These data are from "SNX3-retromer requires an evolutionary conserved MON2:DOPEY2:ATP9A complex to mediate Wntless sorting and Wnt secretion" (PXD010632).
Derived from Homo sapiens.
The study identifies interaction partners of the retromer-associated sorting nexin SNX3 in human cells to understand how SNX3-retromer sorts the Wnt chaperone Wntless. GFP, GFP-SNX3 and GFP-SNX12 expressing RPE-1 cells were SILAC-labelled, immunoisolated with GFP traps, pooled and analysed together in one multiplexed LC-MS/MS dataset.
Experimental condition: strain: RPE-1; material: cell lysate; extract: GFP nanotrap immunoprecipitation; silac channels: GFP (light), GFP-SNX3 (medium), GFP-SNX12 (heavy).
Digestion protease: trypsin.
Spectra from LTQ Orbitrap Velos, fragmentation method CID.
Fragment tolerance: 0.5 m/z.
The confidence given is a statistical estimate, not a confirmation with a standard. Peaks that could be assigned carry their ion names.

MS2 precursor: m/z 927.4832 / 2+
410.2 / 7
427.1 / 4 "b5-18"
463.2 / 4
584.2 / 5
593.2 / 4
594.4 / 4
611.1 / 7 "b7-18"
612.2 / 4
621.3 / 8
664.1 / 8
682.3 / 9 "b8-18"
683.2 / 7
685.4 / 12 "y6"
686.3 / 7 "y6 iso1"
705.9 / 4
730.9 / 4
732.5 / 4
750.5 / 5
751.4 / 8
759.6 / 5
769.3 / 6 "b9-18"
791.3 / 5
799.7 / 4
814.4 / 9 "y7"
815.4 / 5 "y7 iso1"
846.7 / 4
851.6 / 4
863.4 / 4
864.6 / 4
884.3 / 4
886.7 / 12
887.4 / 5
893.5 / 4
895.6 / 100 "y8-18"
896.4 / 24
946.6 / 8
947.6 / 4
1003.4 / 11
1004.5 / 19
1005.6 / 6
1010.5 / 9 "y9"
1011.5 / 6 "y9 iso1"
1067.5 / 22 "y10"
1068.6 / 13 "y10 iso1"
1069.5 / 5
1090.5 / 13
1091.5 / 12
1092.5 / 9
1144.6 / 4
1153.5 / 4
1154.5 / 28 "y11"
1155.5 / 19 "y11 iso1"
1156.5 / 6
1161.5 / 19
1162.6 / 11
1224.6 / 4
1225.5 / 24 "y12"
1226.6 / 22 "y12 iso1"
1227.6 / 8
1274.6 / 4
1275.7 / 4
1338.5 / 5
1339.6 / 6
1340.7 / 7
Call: SGQGDALASGPVETGPM(+15.99)K(+4.03)K(+4.03)
Assignment confidence: 99%
Competing matches: -
Intensity explained: 48%; Cleavages seen: 6 of 18; Source protein: Serine/threonine-protein kinase mTOR (MTOR, P42345); Protein positions: 1239-1257; Protein's organism: Homo sapiens; Residues the ladder does not order: S1-L7, P11-V12, T14-K19